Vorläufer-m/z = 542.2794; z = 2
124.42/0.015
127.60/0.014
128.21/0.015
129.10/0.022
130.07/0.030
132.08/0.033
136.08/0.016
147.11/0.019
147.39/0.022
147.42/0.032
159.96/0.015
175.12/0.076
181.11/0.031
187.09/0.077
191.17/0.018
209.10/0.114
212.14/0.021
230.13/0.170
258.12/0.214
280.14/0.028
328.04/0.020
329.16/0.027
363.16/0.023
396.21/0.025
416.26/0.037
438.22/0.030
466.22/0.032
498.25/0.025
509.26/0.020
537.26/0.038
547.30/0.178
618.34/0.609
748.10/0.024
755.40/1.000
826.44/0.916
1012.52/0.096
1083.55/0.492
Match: AWAHAMQLR (confidence 99%)
Modifications: none
Formula: C48H74N16O11S
Explained intensity: 89%
Order taken from the database: Q7-L8
What each peak is: 175.12 y1 | 181.11 int AH-CO | 209.10 int AH | 230.13 a2 | 258.12 b2 | 329.16 b3 | 416.26 y3 | 466.22 b4 | 498.25 y8-NH3++ | 509.26 a5 | 537.26 b5 | 547.30 y4 | 618.34 y5 | 755.40 y6 | 826.44 y7 | 1012.52 y8 | 1083.55 parent

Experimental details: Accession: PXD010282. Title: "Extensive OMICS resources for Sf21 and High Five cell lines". Species listed for the study: Spodoptera frugiperda and Trichoplusia ni. Recorded for this sample: strain: High Five; material: cells; extract: tryptic peptides, high pH reversed-phase prefractionated; method: MaxQuant Andromeda peak list, HCD FTMS. Protease for the digest: trypsin. Peaks come from MaxQuant's processed lists, in which most multiply charged fragments are given as 1+.